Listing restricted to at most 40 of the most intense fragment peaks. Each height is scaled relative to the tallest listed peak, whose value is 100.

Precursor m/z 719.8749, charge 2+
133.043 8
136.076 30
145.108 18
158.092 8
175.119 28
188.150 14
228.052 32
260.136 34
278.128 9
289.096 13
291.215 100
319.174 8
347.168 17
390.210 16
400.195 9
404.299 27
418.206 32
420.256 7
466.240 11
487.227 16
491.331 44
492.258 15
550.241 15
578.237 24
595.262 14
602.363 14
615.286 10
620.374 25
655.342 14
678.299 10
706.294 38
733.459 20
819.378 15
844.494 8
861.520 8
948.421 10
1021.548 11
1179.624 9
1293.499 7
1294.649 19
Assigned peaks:
Imm-C(cam) 133.04
whole tag 145.11
b1 260.14
internal C[Carbamidomethyl]Q 289.10
y1 291.22
a2 319.17
b2 347.17
a3 390.21
b3-H2O 400.20
y2 404.30
b3 418.21
y3 491.33
a4 550.24
b4 578.24
y4-H2O 602.36
y4 620.37
a5 678.30
b5 706.29
y5 733.46
b6 819.38
y6-NH3 844.49
y6 861.52
b7 948.42
y7 1021.55
y9 1179.62
Potential peptides: {"[iTRAQ4plex]-DSAC[Carbamidomethyl]QLESLK[iTRAQ4plex]": 0.99}
Modifications: an iTRAQ 4-plex tag on the N-terminus, carbamidomethylation on C4 and an iTRAQ 4-plex tag on K10
Monoisotopic mass: 1437.7377 Da
Order not shown by the fragments: none

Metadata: The sample under study is from Mus musculus. The sample: material: sperm; itraq mix: Cmtm4 knockout and wild type. Peptides were generated by digestion with trypsin. Instrument | Q Exactive.